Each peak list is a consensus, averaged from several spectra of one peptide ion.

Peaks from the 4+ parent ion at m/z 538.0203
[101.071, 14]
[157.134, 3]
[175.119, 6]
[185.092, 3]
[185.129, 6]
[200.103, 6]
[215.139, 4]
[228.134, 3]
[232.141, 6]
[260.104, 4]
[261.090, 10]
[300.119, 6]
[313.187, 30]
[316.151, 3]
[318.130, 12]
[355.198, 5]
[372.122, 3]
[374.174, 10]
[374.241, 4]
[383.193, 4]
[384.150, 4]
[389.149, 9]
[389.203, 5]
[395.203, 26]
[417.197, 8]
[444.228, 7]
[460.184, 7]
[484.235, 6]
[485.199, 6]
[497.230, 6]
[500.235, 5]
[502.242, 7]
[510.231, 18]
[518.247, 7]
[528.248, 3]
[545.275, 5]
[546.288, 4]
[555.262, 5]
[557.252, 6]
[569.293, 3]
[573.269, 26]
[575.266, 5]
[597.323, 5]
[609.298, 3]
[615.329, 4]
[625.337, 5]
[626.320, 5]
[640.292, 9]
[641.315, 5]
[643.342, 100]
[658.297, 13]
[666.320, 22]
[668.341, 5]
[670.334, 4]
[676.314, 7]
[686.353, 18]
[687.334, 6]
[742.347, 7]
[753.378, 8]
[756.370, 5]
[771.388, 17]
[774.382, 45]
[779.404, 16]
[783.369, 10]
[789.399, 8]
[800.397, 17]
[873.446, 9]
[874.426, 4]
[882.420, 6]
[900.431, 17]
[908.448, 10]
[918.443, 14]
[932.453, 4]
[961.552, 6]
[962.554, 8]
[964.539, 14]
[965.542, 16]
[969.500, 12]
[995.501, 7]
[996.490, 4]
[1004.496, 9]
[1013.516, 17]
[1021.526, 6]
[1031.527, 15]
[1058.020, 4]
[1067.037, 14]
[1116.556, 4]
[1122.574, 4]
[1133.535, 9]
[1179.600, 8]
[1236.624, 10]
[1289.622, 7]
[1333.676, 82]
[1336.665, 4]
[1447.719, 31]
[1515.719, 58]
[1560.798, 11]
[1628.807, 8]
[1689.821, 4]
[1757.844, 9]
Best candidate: LAQMEINP[Oxidation]GGTLELGVDYGR, near certain
PTMs: oxidation on P8
Formula: C92H149N25O32S
Calculated monoisotopic mass: 2148.0521 Da
Matched intensity: 28%
Backbone bonds with an ion: 18 of 19
Protein: Maltoporin (lamB, P02943)
Protein's organism: Escherichia coli
Explained peaks:
- 101.071: Q immonium
- 157.134: a2
- 175.119: y1
- 185.129: b2
- 232.141: y2
- 313.187: b3
- 374.174: int. MEI
- 389.149: int. QME
- 395.203: y3
- 444.228: b4
- 460.184: int. AQME
- 510.231: y4
- 545.275: a5
- 555.262: b5-18
- 573.269: b5
- 609.298: y5
- 666.320: y6
- 668.341: b6-18
- 686.353: b6
- 779.404: y7
- 783.369: b7-17
- 800.397: b7
- 908.448: y8
- 1004.496: y9-17
- 1021.526: y9
- 1122.574: y10
- 1179.600: y11
- 1236.624: y12

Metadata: In terms of species, the sample is from Escherichia coli. Tandem mass spectra were obtained by HCD.